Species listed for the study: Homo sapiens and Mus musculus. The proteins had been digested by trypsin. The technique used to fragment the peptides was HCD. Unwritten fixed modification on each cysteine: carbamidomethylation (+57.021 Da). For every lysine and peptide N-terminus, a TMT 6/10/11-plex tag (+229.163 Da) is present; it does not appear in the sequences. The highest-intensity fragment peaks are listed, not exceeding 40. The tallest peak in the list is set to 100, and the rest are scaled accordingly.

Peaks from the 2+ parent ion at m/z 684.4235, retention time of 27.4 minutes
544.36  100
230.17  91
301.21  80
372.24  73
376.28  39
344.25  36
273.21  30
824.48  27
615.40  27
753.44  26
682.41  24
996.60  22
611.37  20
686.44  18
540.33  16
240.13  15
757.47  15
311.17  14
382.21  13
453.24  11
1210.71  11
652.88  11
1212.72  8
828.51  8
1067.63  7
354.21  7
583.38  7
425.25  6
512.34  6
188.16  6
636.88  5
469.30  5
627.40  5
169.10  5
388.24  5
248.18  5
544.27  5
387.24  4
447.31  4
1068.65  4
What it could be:
#1 AAPAAAAAPAK - 99%
PTMs: only the fixed ones | Monoisotopic mass: 1366.8338 Da | Bond coverage: 10 of 10 | Neutral mass: 1366.832 Da | Cleavage: one end was not made by the enzyme | Order taken from the database: none
Assignments: 544.36 is y3+, 230.17 is whole tag, 301.21 is b1+, 372.24 is b2+, 376.28 is y1+, 344.25 is a2+, 273.21 is a1+, 824.48 is b8+, 615.40 is y4+, 753.44 is b7+, 682.41 is b6+, 996.60 is y9+, 611.37 is b5+, 686.44 is y5+, 540.33 is b4+, 240.13 is int APA, 757.47 is y6+, 311.17 is int APAA, 382.21 is int PAAAA, 453.24 is int PAAAAA, 828.51 is y7+, 1067.63 is y10+, 583.38 is a5+, 512.34 is a4+, 469.30 is b3+, 169.10 is int AP, 447.31 is y2+